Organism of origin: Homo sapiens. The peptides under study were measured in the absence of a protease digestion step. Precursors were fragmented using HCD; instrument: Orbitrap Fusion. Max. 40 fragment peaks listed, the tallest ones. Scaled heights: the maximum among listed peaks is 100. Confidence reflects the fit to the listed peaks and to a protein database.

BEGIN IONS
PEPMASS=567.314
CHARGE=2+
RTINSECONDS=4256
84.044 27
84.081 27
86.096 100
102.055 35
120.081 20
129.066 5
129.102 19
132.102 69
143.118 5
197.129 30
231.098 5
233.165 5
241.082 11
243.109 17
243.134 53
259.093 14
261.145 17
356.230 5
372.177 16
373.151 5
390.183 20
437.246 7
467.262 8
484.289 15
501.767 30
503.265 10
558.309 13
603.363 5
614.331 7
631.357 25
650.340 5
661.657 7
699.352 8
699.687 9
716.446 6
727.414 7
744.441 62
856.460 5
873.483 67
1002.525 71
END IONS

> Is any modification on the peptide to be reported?
No reportable modification.

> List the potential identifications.
KINQFIEEI 0.98

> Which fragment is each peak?
132.102 = y1 +I, 261.145 = y2 +E, 390.183 = y3 +E, 650.340 = y5 +FI, 356.230 = b3 +KIN, 484.289 = b4 +Q, 631.357 = b5 +F, 744.441 = b6 +I, 873.483 = b7 +E, 437.246 = b7++, 1002.525 = b8 +E, 501.767 = b8++, 243.134 = y2-H2O, 372.177 = y3-H2O, 467.262 = b4-NH3, 614.331 = b5-NH3, 727.414 = b6-NH3, 856.460 = b7-NH3, 603.363 = a5, 716.446 = a6, 558.309 = precursor-H2O++, 231.098 = internal EE-CO, 241.082 = internal EE-H2O, 243.109 = internal NQ, 259.093 = internal EE, 503.265 = internal INQF, 84.044 = immonium E-H2O, 84.081 = immonium K-NH3, 86.096 = immonium L/I, 102.055 = immonium E, 120.081 = immonium F

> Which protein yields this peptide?
Intraflagellar transport protein 74 homolog (IFT74, Q96LB3), residues 332 to 340.

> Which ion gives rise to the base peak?
m/z: 86.096 | Ion: immonium L/I | Description: the immonium ion of leucine or isoleucine